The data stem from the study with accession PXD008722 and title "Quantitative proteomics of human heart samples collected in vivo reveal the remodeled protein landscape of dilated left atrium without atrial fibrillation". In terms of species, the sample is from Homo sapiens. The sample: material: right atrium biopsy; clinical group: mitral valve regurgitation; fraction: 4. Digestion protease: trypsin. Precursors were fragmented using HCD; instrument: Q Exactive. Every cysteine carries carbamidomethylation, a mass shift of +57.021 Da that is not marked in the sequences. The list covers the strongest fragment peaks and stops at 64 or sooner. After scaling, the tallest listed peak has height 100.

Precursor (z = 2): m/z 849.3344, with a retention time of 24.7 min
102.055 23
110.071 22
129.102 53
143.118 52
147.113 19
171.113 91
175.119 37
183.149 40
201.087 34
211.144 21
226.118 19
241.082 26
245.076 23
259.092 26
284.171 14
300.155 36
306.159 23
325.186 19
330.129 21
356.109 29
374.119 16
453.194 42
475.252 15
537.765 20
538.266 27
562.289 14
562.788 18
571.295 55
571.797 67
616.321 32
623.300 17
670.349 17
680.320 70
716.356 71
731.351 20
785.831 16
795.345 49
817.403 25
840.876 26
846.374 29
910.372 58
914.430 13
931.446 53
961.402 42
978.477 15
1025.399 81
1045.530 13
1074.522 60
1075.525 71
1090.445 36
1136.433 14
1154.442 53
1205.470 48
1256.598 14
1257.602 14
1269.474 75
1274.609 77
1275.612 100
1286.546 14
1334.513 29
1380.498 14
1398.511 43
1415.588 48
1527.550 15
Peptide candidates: {"VAEEDEDDDGGIM(ox)MR": 0.80, "VAEEDEDDDGGIMM(ox)R": 0.15}
The peaks do not settle the modification site.
From protein: Sodium/hydrogen exchanger 1 (SLC9A1, P19634) | Location: 751-765 | Taxon: Homo sapiens | Observed mass: 1696.654 Da
Annotated peaks under the best match:
immonium E: 102.055
a2: 143.118
b2: 171.113
y1: 175.119
b3: 300.155
y2: 306.159
AEE internal: 330.129
EED-H2O internal: 356.109
EED internal: 374.119
y3: 453.194
y6-CH4SO: 616.321
y5: 623.300
y6: 680.320
y7-CH4SO: 731.351
y7: 795.345
y8-CH4SO: 846.374
y8: 910.372
y9-CH4SO: 961.402
y9: 1025.399
y10-CH4SO: 1090.445
y10-H2O: 1136.433
y10: 1154.442
y11-CH4SO: 1205.470
y11: 1269.474
y12-CH4SO: 1334.513
y12-H2O: 1380.498
y12: 1398.511
y13: 1527.550